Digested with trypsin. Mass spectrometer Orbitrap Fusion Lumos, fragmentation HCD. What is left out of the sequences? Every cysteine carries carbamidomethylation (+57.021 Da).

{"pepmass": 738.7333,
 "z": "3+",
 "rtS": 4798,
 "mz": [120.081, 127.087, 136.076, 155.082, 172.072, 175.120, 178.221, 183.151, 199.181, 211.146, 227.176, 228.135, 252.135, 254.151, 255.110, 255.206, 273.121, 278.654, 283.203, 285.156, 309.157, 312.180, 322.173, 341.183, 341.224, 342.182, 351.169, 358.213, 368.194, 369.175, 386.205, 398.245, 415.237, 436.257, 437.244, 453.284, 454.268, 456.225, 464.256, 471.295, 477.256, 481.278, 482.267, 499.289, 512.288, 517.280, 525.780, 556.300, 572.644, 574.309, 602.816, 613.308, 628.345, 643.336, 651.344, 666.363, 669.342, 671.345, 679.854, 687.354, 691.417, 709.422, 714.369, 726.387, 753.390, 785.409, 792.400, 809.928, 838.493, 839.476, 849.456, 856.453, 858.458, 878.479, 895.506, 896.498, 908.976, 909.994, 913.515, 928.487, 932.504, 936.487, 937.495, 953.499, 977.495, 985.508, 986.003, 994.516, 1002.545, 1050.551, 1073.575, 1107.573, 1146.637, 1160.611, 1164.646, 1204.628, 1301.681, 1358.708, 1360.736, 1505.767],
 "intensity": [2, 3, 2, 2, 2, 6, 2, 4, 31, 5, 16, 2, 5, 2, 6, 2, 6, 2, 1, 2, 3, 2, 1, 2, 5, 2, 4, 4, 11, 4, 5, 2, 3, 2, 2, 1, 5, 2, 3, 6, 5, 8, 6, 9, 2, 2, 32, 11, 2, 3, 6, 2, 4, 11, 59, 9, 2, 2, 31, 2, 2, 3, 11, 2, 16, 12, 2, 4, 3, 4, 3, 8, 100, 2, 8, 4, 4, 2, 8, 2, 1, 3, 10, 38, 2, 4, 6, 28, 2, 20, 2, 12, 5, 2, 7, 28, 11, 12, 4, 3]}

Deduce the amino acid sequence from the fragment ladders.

The precursor sits at m/z 738.7333 with charge 3+, so the neutral mass is 2213.178 Da.

In the y series, reading runs from the C-terminus and begins at water plus a proton (19.018):
y1 175.120: +156.102 = R
y2 312.180: +137.060 = H
y4 556.300: +244.120 = a mass that would fit F + P, or L/I + M
y5 643.336: +87.036 = S
y6 714.369: +71.033 = A
y7 785.409: +71.040 = A
y8 856.453: +71.044 = A
y9 953.499: +97.046 = P
y10 1050.551: +97.052 = P
y11 1107.573: +57.022 = G
y12 1204.628: +97.055 = P
y13 1301.681: +97.053 = P
y14 1358.708: +57.027 = G
y15 1505.767: +147.059 = F
Delta mass, final y ion to intact peptide (MH+): 708.42 = residues left unassigned

Beginning at a proton (1.007), read the b ions from the N-terminus:
b2 227.176: +226.169 = possibly L/I + L/I
b3 341.224: +114.048 = N
b4 398.245: +57.021 = G
b5 499.289: +101.044 = T
b7 709.422: +210.133 = a mass that would fit L/I + P
b9 913.515: +204.093 = a mass that would fit F + G
b? 1164.646: +251.131 = residues left unassigned

That gives [226.169]NGT[210.133]FGPPGPPAAAS[244.120]HR; these steps do not settle the rest.

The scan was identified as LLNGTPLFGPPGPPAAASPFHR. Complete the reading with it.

LL accounts for the 226.169 gap (calc. 226.168).
PL accounts for the 210.133 gap (calc. 210.137).
PF accounts for the 244.120 gap (calc. 244.121).
Calculated mass 2213.175 Da; observed 2213.178 Da.

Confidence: near certain, 99%
Peak labels:
- y(1), 175.120
- y(2), 312.180
- y(4), 556.300
- y(4)²⁺, 278.654
- y(5), 643.336
- y(5)²⁺, 322.173
- y(6), 714.369
- y(7), 785.409
- y(8), 856.453
- y(9), 953.499
- y(9)²⁺, 477.256
- y(10), 1050.551
- y(10)²⁺, 525.780
- y(11), 1107.573
- y(12), 1204.628
- y(12)²⁺, 602.816
- y(13), 1301.681
- y(13)²⁺, 651.344
- y(14), 1358.708
- y(14)²⁺, 679.854
- y(15), 1505.767
- y(15)²⁺, 753.390
- y(16)²⁺, 809.928
- y(17)²⁺, 858.458
- y(18)²⁺, 908.976
- y(19)²⁺, 937.495
- y(20)²⁺, 994.516
- b(2), 227.176
- b(3), 341.224
- b(4), 398.245
- b(5), 499.289
- b(7), 709.422
- b(9), 913.515
- b(12), 1164.646
- y(14)-NH3²⁺, 671.345
- y(17)-H2O²⁺, 849.456
- y(19)-H2O²⁺, 928.487
- y(20)-H2O²⁺, 985.508
- y(20)-NH3²⁺, 986.003
- b(5)-H2O, 481.278
- b(5)-NH3, 482.267
- b(7)-H2O, 691.417
- b(8)-H2O, 838.493
- b(8)-NH3, 839.476
- b(9)-H2O, 895.506
- b(9)-NH3, 896.498
- b(12)-H2O, 1146.637
- a(2), 199.181
- a(5), 471.295
- int(GP-CO), 127.087
- int(GP), 155.082
- int(NG), 172.072
- int(PL-CO), 183.151
- int(PL), 211.146
- int(LN), 228.135
- int(GPP), 252.135
- int(NGT-H2O), 255.110
- int(NGT), 273.121
- int(LNG), 285.156
- int(GPPG), 309.157
- int(PLF), 358.213
- int(LNGT), 386.205
- int(PLFG), 415.237
- int(PLFGP), 512.288
- int(PPGPPA), 517.280
- F immonium, 120.081